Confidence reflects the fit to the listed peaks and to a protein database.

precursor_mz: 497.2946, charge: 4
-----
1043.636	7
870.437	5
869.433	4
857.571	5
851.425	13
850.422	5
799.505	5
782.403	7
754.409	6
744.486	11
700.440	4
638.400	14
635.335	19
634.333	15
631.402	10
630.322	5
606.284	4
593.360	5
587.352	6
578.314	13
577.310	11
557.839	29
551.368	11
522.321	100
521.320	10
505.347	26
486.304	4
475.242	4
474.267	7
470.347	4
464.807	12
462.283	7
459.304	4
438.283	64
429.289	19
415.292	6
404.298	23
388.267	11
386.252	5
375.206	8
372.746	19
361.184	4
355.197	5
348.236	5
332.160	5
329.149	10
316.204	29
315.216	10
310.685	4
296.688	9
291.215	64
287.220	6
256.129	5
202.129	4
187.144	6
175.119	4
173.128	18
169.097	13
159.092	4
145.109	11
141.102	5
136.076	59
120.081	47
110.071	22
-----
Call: [+144.1021]-K[+144.1021]VDIIADAAYSIFK[+144.1021]
Probability: 99%
Elemental formula: C85[13C]9H152N19[15N]3O24 | Monoisotopic mass: 1985.1563 Da | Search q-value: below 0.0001 | Residues the ladder does not order: K1-D3
Peak identities:
y1 +K[+144.1021] 291.215
y2 +F 438.283
y3 +I 551.368
y4 +S 638.400
b3 +[+144.1021]-K[+144.1021]VD 631.402
b3++ 316.204
b4 +I 744.486
b4++ 372.746
b5 +I 857.571
b5++ 429.289
b6++ +A 464.807
b7 +D 1043.636
b7++ 522.321
b8++ +A 557.839
b9++ +A 593.360
immonium F 120.081
immonium Y 136.076
whole tag 145.109

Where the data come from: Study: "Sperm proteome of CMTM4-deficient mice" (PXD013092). The sample comes from Mus musculus. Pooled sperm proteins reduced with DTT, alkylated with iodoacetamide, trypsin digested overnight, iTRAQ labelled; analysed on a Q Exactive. Sample details: material: sperm; itraq mix: Cmtm4 knockout and wild type. Digestion of the proteins employed trypsin. MS/MS acquired on Q Exactive.